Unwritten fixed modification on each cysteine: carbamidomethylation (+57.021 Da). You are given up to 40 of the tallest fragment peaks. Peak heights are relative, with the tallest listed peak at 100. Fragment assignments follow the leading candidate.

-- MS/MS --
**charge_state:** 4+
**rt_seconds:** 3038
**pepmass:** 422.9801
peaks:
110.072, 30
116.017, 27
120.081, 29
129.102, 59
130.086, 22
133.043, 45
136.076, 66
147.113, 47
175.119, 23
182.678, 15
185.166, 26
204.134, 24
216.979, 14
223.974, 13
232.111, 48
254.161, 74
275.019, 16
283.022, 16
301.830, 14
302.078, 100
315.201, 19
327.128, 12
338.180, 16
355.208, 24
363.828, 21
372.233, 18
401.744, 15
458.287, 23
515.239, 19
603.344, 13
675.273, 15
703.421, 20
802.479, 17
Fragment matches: 254.16 = b2; 129.10 = y1-H2O; 147.11 = y1; 133.04 = Imm-C(cam); 355.21 = b3; 458.29 = y8²⁺; 130.09 = y1-NH3; 703.42 = y6; 315.20 = y3; 515.24 = b4; 802.48 = y7; 338.18 = b3-NH3; 675.27 = b5; 401.74 = y7²⁺
Best hit: RPTCCVLVM(+15.99)LKPAK
Posterior probability: 99%
Mods: oxidation on M9; Mass error: -1.3 ppm; Explained intensity: 44%; Cleavages seen: 9 of 13; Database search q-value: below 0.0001; Measured neutral mass: 1687.891 Da

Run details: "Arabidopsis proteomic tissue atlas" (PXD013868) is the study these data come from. Organism: Arabidopsis thaliana. Conditions of this sample: strain: Columbia-0; genotype: wild type. Digestion protease: trypsin. The peptide ions were fragmented by HCD; the mass spectrometer was Q Exactive HF.